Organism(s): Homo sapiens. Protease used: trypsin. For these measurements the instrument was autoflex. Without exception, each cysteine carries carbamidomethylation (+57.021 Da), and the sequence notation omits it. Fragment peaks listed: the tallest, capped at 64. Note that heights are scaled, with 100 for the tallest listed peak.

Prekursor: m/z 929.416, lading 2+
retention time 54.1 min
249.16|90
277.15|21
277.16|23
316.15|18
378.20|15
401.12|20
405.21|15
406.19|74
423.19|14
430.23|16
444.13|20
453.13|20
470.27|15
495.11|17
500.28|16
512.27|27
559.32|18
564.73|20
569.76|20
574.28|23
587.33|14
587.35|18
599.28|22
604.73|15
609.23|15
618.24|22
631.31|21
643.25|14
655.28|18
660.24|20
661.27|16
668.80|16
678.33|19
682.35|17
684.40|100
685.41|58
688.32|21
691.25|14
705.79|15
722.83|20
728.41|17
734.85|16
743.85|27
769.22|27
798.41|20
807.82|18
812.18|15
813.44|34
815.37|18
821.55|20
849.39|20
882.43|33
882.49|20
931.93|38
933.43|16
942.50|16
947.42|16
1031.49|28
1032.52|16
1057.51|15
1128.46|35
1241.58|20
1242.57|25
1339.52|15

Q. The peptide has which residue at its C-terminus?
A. Leucine or isoleucine, symbol L/I.

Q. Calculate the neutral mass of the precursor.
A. Multiplying (m/z − 1.00728) by 2 gives a neutral mass of 1856.817 Da.

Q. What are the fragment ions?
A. 587.35 [y5], 684.40 [y6 +P], 813.44 [y7 +E], 942.50 [y8 +E], 1057.51 [y9 +D], 1339.52 [y11 +DS(ph)], 277.16 [b2 +YI], 406.19 [b3 +E], 1241.58 [y11-98], 661.27 [y11-18(2+)], 249.16 [a2], 378.20 [a3]

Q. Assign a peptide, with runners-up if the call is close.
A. YIEIDS(ph)DEEPRGELL (firm, 99%)

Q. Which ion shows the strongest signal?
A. mz=684.40; ion=y6; description=the last 6 residues (PRGELL), charge 1+